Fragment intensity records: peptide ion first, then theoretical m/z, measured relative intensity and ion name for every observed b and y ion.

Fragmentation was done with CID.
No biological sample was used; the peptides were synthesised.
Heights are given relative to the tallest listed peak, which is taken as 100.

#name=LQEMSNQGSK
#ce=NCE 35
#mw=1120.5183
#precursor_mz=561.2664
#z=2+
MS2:
242.150; 42% = b2,
291.166; 2% = y3,
371.193; 24% = b3,
419.225; 3% = y4,
440.695; 2% = y8^2+,
502.233; 7% = b4,
504.724; 13% = y9^2+,
533.268; 8% = y5,
589.265; 2% = b5,
620.300; 20% = y6,
703.308; 1% = b6,
751.340; 33% = y7,
831.367; 3% = b7,
880.383; 100% = y8,
975.420; 2% = b9
$$$$

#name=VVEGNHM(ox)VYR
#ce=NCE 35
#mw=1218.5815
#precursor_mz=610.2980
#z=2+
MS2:
175.119; 3% = y1,
199.144; 12% = b2,
328.187; 5% = b3,
338.182; 17% = y2,
361.176; 5% = y5^2+,
385.208; 2% = b4,
392.176; 2% = b7^2+,
418.198; 3% = y6^2+,
437.251; 18% = y3,
446.708; 35% = y7^2+,
499.251; 4% = b5,
511.230; 100% = y8^2+,
560.764; 68% = y9^2+,
584.286; 25% = y4,
636.310; 14% = b6,
721.345; 28% = y5,
783.345; 9% = b7,
835.388; 11% = y6,
882.414; 13% = b8,
892.409; 40% = y7,
1021.452; 57% = y8,
1045.477; 12% = b9,
1120.520; 1% = y9
$$$$

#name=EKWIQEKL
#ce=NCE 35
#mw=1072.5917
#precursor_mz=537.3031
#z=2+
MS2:
258.145; 19% = b2,
260.197; 19% = y2,
279.158; 6% = b4^2+,
389.239; 19% = y3,
408.734; 12% = y6^2+,
444.224; 19% = b3,
471.756; 100% = b7^2+,
472.782; 56% = y7^2+,
517.298; 44% = y4,
557.308; 25% = b4,
630.382; 38% = y5,
685.367; 19% = b5,
814.409; 19% = b6,
816.461; 100% = y6,
942.504; 19% = b7
$$$$

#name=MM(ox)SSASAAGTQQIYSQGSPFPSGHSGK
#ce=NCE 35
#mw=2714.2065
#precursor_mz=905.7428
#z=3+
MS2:
279.083; 2% = b2,
366.115; 1% = b3,
457.230; 3% = y9^2+,
524.184; 2% = b5,
593.286; 2% = y12^2+,
611.216; 2% = b6,
636.802; 2% = y13^2+,
669.331; 11% = y7,
682.253; 2% = b7,
718.334; 6% = y14^2+,
753.291; 3% = b8,
774.876; 2% = y15^2+,
810.312; 2% = b9,
816.400; 2% = y8,
838.905; 4% = y16^2+,
913.453; 9% = y9,
953.458; 5% = y18^2+,
981.969; 31% = y19^2+,
1000.485; 3% = y10,
1017.487; 31% = y20^2+,
1039.418; 3% = b11,
1053.006; 22% = y21^2+,
1057.506; 7% = y11,
1096.522; 45% = y22^2+,
1132.041; 24% = y23^2+,
1167.477; 1% = b12,
1175.557; 20% = y24^2+,
1185.565; 1% = y12,
1213.031; 2% = b24^2+,
1219.073; 100% = y25^2+,
1272.597; 4% = y13,
1280.561; 3% = b13,
1292.590; 5% = y26^2+,
1435.660; 3% = y14
$$$$

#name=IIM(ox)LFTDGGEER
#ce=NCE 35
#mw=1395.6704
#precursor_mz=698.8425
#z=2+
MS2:
227.175; 5% = b2,
304.162; 9% = y2,
374.211; 49% = b3,
433.204; 5% = y3,
487.295; 26% = b4,
490.226; 17% = y4,
547.247; 34% = y5,
585.758; 77% = y10^2+,
634.363; 51% = b5,
642.300; 12% = y11^2+,
662.274; 46% = y6,
735.411; 19% = b6,
763.322; 100% = y7,
850.438; 15% = b7,
907.459; 9% = b8,
910.390; 80% = y8,
964.481; 6% = b9,
1023.474; 56% = y9,
1093.523; 7% = b10,
1170.510; 38% = y10,
1222.566; 6% = b11
$$$$

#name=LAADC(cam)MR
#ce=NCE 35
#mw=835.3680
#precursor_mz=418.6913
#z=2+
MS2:
175.119; 2% = y1,
185.128; 33% = b2,
256.166; 5% = b3,
306.159; 2% = y2,
326.631; 9% = y5^2+,
362.149; 3% = y6^2+,
371.193; 5% = b4,
466.190; 8% = y3,
531.223; 1% = b5,
581.217; 16% = y4,
652.254; 100% = y5,
662.264; 1% = b6,
723.291; 14% = y6
$$$$

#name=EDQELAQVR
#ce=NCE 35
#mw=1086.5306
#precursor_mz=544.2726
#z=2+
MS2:
175.119; 10% = y1,
274.187; 30% = y2,
373.135; 3% = b3,
402.246; 61% = y3,
422.238; 10% = y7^2+,
473.283; 100% = y4,
479.751; 1% = y8^2+,
502.178; 6% = b4,
586.367; 35% = y5,
615.262; 14% = b5,
686.299; 9% = b6,
715.410; 20% = y6,
814.358; 5% = b7,
843.468; 4% = y7,
913.426; 7% = b8
$$$$

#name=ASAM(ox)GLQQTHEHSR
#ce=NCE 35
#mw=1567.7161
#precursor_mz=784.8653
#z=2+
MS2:
262.151; 14% = y2,
399.210; 21% = y3,
528.253; 29% = y4,
596.794; 21% = y10^2+,
665.311; 36% = y5,
670.312; 7% = y11^2+,
705.831; 43% = y12^2+,
749.347; 21% = y13^2+,
766.359; 100% = y6,
803.372; 14% = b8,
894.418; 29% = y7,
904.419; 7% = b9,
1022.476; 43% = y8,
1041.478; 7% = b10,
1170.521; 21% = b11,
1192.582; 29% = y10,
1307.580; 7% = b12,
1394.612; 14% = b13
$$$$

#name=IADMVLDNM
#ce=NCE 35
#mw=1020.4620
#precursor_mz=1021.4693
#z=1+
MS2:
300.155; 4% = b3,
431.196; 6% = b4,
492.212; 19% = y4,
530.264; 67% = b5,
591.281; 15% = y5,
643.348; 56% = b6,
722.321; 11% = y6,
758.375; 100% = b7,
837.348; 23% = y7,
872.418; 85% = b8,
908.385; 2% = y8
$$$$

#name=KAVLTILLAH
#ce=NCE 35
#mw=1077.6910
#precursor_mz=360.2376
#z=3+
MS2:
156.077; 9% = y1,
170.603; 2% = y3^2+,
227.114; 64% = y2,
257.173; 7% = b5^2+,
283.687; 30% = y5^2+,
313.715; 13% = b6^2+,
334.211; 4% = y6^2+,
340.198; 67% = y3,
370.257; 44% = b7^2+,
412.292; 9% = b4,
426.799; 19% = b8^2+,
440.287; 1% = y8^2+,
453.282; 100% = y4,
462.318; 1% = b9^2+,
475.805; 1% = y9^2+,
513.340; 41% = b5,
566.366; 10% = y5,
626.424; 51% = b6,
739.508; 4% = b7
$$$$

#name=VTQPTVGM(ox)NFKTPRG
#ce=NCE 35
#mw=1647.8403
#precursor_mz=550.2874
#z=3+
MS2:
201.123; 2% = b2,
329.182; 11% = b3,
483.745; 25% = y8^2+,
512.256; 15% = y9^2+,
561.790; 2% = y10^2+,
612.314; 3% = y11^2+,
660.840; 100% = y12^2+,
724.869; 25% = y13^2+,
775.393; 3% = y14^2+
$$$$

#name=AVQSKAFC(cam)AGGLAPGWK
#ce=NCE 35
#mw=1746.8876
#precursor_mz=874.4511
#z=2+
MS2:
299.171; 5% = b3,
333.192; 6% = y2,
386.203; 5% = b4,
390.214; 4% = y3,
446.721; 1% = b8^2+,
487.266; 100% = y4,
514.298; 6% = b5,
539.261; 1% = b11^2+,
558.303; 26% = y5,
585.336; 16% = b6,
595.803; 2% = b12^2+,
671.388; 5% = y6,
679.848; 2% = b14^2+,
681.853; 10% = y13^2+,
708.359; 3% = b15^2+,
725.369; 18% = y14^2+,
728.409; 9% = y7,
732.404; 16% = b7,
785.430; 27% = y8,
789.398; 24% = y15^2+,
801.398; 6% = b16^2+,
838.932; 8% = y16^2+,
856.468; 57% = y9,
892.435; 9% = b8,
963.472; 24% = b9,
1016.498; 40% = y10,
1020.493; 7% = b10,
1077.515; 5% = b11,
1163.567; 64% = y11,
1190.599; 23% = b12,
1234.604; 79% = y12,
1261.636; 86% = b13,
1358.688; 3% = b14,
1362.699; 8% = y13,
1415.710; 4% = b15,
1449.731; 11% = y14,
1601.789; 4% = b16
$$$$

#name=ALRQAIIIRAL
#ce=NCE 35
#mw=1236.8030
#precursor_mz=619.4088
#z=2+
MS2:
341.230; 27% = b3,
359.240; 15% = y3,
383.750; 3% = b7^2+,
440.292; 6% = b8^2+,
469.288; 9% = b4,
472.324; 27% = y4,
518.343; 100% = b9^2+,
527.348; 42% = y9^2+,
540.325; 27% = b5,
553.861; 15% = b10^2+,
583.890; 24% = y10^2+,
585.408; 42% = y5,
653.409; 42% = b6,
698.492; 39% = y6,
766.493; 70% = b7,
769.529; 45% = y7,
879.577; 42% = b8,
897.588; 79% = y8
$$$$